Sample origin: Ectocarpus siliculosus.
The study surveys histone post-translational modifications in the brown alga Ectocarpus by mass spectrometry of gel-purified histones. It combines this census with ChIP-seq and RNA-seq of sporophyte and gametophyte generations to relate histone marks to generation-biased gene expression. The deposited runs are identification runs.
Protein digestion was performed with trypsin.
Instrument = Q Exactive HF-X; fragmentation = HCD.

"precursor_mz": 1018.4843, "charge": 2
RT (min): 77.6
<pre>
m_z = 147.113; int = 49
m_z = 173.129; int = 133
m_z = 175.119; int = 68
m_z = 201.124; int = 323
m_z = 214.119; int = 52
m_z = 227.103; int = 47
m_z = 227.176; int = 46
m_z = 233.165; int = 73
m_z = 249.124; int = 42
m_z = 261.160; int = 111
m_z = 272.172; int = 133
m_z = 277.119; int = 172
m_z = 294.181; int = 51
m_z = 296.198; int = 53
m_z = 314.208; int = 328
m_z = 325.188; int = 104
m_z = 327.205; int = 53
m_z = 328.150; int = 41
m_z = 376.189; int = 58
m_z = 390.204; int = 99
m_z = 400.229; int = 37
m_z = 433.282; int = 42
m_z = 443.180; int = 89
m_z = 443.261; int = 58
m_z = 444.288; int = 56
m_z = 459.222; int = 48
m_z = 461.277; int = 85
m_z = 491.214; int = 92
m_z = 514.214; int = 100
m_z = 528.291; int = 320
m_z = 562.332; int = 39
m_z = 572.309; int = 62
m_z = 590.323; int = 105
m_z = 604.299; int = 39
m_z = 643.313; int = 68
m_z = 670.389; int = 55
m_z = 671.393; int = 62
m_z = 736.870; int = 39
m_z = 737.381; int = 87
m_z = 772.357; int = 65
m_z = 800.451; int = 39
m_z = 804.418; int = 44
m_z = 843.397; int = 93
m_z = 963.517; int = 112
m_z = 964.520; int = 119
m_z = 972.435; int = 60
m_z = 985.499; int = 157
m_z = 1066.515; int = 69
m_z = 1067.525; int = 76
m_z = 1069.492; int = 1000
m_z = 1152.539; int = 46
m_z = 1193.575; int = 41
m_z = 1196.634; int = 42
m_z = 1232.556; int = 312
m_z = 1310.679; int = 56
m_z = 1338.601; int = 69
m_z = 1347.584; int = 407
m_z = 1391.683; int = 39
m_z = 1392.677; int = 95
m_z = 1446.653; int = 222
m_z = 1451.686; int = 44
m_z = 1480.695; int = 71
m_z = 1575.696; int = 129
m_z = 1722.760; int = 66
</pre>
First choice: SLLFEVDYPEAEDGAQPR (confidence 0.99)
Molecular formula: C90H134N22O32; Calculated monoisotopic mass: 2034.9535 Da; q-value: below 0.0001; Protein match: Matrin-type domain-containing protein (Esi_0081_0065, D8LTA0); Observed mass: 2034.954 Da; Residues whose order the peaks leave open: S1-L2, G14-A15
Ion assignments: 173.129 -> a2; 175.119 -> y1; 201.124 -> b2; 227.103 -> internal PE; 227.176 -> internal LL; 233.165 -> internal LF-CO; 249.124 -> internal FE-CO; 261.160 -> internal LF; 272.172 -> y2; 277.119 -> internal FE; 296.198 -> b3-H2O; 314.208 -> b3; 376.189 -> internal FEV; 390.204 -> internal LFE; 400.229 -> y3; 433.282 -> a4; 461.277 -> b4; 491.214 -> internal FEVD; 528.291 -> y5; 572.309 -> b5-H2O; 590.323 -> b5; 643.313 -> y6; 772.357 -> y7; 804.418 -> b7; 843.397 -> y8; 972.435 -> y9; 1069.492 -> y10; 1193.575 -> b10; 1232.556 -> y11; 1347.584 -> y12; 1446.653 -> y13; 1575.696 -> y14; 1722.760 -> y15